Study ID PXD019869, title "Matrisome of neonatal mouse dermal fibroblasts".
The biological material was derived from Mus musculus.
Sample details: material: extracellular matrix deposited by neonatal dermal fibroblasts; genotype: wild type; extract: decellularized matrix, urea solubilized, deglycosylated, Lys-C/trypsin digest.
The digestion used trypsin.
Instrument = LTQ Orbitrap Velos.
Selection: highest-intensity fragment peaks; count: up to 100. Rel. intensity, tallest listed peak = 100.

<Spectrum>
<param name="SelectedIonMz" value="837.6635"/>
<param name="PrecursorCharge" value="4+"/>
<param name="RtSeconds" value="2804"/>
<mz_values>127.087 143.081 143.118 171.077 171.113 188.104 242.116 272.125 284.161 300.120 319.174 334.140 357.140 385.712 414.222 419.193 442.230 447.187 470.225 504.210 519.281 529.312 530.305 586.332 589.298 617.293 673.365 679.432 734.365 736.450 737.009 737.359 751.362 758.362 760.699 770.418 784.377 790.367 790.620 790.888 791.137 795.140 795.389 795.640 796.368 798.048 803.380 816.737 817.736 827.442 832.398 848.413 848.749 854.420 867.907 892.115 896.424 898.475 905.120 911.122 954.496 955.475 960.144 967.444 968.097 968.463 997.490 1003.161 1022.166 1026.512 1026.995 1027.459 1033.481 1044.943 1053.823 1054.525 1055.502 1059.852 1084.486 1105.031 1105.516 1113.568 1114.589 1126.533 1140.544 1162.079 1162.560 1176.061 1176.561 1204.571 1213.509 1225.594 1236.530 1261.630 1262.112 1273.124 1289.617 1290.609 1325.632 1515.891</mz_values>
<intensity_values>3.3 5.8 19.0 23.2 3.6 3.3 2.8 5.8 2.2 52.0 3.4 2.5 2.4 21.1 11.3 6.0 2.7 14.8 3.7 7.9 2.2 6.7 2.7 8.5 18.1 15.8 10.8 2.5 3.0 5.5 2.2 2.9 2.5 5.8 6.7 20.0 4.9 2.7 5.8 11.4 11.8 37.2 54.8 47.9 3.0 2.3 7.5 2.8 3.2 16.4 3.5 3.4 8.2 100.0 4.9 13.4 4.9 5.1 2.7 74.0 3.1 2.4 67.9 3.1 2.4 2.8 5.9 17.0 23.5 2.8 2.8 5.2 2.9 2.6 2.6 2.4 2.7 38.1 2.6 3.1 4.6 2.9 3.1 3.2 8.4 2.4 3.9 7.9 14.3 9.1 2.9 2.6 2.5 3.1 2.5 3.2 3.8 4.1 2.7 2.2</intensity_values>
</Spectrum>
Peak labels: 319.174 = y3 +GSR; 529.312 = y5 +PI; 586.332 = y6 +G; 673.365 = y7 +S; 770.418 = y8 +P; 385.712 = y8++; 827.442 = y9 +G; 414.222 = y9++; 898.475 = y10 +A; 1113.568 = y13 +SGA; 816.737 = y27+++; 854.420 = y28+++ +P[+15.9949]; 892.115 = y29+++ +L; 911.122 = y30+++ +G; 960.144 = y31+++ +F; 1003.161 = y32+++ +E; 1022.166 = y33+++ +G; 1059.852 = y34+++ +P[+15.9949]; 795.140 = y34++++; 171.113 = b2 +GL; 284.161 = b3 +P[+15.9949]; 470.225 = b5 +GE; 617.293 = b6 +F; 1054.525 = b11; 1225.594 = b26++; 1289.617 = b28++ +AG; 1261.630 = b14-H2O; 143.118 = a2; 442.230 = a5; 589.298 = a6; 143.081 = internal-AA; 171.077 = internal-P[+15.9949]G; 242.116 = internal-GPS; 272.125 = internal-GTP[+15.9949]; 300.120 = internal-P[+15.9949]GE; 334.140 = internal-GEF; 447.187 = internal-P[+15.9949]GEF; 504.210 = internal-P[+15.9949]GEFG; 795.389 = y34++++ isotope; 795.640 = y34++++ 2nd isotope
Suggested sequence: GLP[+15.9949]GEFGLP[+15.9949]GPAGPRGERGTP[+15.9949]GESGAAGPSGPIGSR (confidence 0.60); GLP[+15.9949]GEFGLP[+15.9949]GPAGP[+15.9949]RGERGTPGESGAAGPSGPIGSR (confidence 0.05)
Too few site-determining ions to place the modification firmly.
Observed mass: 3346.625 Da